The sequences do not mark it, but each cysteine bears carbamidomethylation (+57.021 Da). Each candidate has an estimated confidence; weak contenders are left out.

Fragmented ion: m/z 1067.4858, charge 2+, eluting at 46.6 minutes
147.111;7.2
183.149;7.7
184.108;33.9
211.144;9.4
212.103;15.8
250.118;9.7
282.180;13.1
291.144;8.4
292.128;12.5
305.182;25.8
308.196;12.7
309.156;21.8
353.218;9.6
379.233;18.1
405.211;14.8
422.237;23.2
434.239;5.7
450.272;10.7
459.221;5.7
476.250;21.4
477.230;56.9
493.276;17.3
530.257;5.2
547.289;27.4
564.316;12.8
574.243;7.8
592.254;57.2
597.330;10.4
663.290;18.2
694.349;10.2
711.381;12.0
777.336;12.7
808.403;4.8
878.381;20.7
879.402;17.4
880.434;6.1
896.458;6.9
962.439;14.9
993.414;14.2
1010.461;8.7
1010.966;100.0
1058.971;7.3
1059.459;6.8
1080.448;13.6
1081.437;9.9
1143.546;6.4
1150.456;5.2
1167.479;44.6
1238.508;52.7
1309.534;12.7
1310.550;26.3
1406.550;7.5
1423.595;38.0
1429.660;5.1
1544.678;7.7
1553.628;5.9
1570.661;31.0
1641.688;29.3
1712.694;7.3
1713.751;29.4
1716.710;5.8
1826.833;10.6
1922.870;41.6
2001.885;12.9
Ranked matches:
- NPPLAAFNAASSDTNAN[Deamidated]GDGTK	99%
Modified residues: deamidation on N17
Elemental formula: C88H136N26O36
Monoisotopic mass: 2132.9611 Da
Share of listed intensity explained: 75%
Backbone bonds with an ion: 19 of 21
Order not shown by the fragments: G18-D19, G20-T21
Fragment annotation:
147.111;7.2 [y(1)+]
183.149;7.7 [int(PL-CO)]
184.108;33.9 [a(2)+]
211.144;9.4 [int(PL)]
212.103;15.8 [b(2)+]
250.118;9.7 [?]
282.180;13.1 [int(PLA)]
291.144;8.4 [b(3)-H2O+]
292.128;12.5 [b(3)-NH3+]
305.182;25.8 [y(3)+]
308.196;12.7 [int(PPL)]
309.156;21.8 [b(3)+]
353.218;9.6 [int(PLAA)]
379.233;18.1 [int(PPLA)]
405.211;14.8 [b(4)-NH3+]
422.237;23.2 [b(4)+]
434.239;5.7 [?]
450.272;10.7 [int(PPLAA)]
459.221;5.7 [y(5)-H2O+]
476.250;21.4 [b(5)-NH3+]
477.230;56.9 [y(5)+]
493.276;17.3 [b(5)+]
530.257;5.2 [?]
547.289;27.4 [b(6)-NH3+]
564.316;12.8 [b(6)+]
574.243;7.8 [y(6)-H2O+]
592.254;57.2 [y(6)+]
597.330;10.4 [?]
663.290;18.2 [y(7)+]
694.349;10.2 [b(7)-NH3+]
711.381;12.0 [b(7)+]
777.336;12.7 [y(8)+]
808.403;4.8 [b(8)-NH3+]
878.381;20.7 [y(9)+]
879.402;17.4 [?]
880.434;6.1 [?]
896.458;6.9 [b(9)+]
962.439;14.9 [?]
993.414;14.2 [y(10)+]
1010.461;8.7 [y(21)++]
1010.966;100.0 [?]
1058.971;7.3 [p-NH3++]
1059.459;6.8 [?]
1080.448;13.6 [y(11)+]
1081.437;9.9 [?]
1143.546;6.4 [?]
1150.456;5.2 [y(12)-NH3+]
1167.479;44.6 [y(12)+]
1238.508;52.7 [y(13)+]
1309.534;12.7 [y(14)+]
1310.550;26.3 [?]
1406.550;7.5 [y(15)-NH3+]
1423.595;38.0 [y(15)+]
1429.660;5.1 [?]
1544.678;7.7 [?]
1553.628;5.9 [y(16)-NH3+]
1570.661;31.0 [y(16)+]
1641.688;29.3 [y(17)+]
1712.694;7.3 [?]
1713.751;29.4 [?]
1716.710;5.8 [?]
1826.833;10.6 [?]
1922.870;41.6 [y(20)+]
2001.885;12.9 [y(21)-H2O+]

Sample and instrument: Sample source (organism): Sordaria macrospora. The sample: strain: R19027 (wild type); genotype: wild type; genome: PRJNA391581; material: mycelium; time: 7 days; medium: BMM liquid medium; method: trypsin digestion, pH 8. The protease used was trypsin.